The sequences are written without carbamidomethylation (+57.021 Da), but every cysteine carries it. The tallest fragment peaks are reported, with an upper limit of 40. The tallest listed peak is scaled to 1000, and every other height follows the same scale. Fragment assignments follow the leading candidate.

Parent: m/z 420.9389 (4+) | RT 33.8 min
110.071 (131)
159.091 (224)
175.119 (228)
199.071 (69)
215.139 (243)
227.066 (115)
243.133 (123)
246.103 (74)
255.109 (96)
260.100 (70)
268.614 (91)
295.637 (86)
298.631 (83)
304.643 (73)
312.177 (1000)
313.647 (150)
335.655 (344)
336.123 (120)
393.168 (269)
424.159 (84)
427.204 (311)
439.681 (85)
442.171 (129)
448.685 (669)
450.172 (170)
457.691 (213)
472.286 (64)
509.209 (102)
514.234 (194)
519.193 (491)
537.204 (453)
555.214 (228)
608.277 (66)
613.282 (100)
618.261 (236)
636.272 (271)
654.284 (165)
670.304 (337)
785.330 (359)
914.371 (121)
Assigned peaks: 175.12 = y1+; 312.18 = y2+; 427.20 = y3+; 613.28 = y4+; 670.30 = y5+; 335.66 = y5++; 785.33 = y6+; 393.17 = y6++; 914.37 = y7+; 457.69 = y7++; 514.23 = y8++; 555.21 = b6+; 654.28 = b7+; 298.63 = y4-NH3++; 448.69 = y7-H2O++; 199.07 = b2-H2O+; 450.17 = b5-H2O+; 537.20 = b6-H2O+; 636.27 = b7-H2O+; 215.14 = internal LQ[Deamidated]-CO; 243.13 = internal LQ[Deamidated]; 110.07 = immonium H; 159.09 = immonium W
Peptide: ESHGGSVLQ[Deamidated]DGWDHR
Assignment confidence: 99%
Error: -1.4 ppm
Bond coverage: 9 of 14
Organism: Homo sapiens
Precursor neutral mass: 1679.726 Da

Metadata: In terms of species, the sample is from Homo sapiens. Digestion was done with trypsin. Fragmentation was carried out by HCD.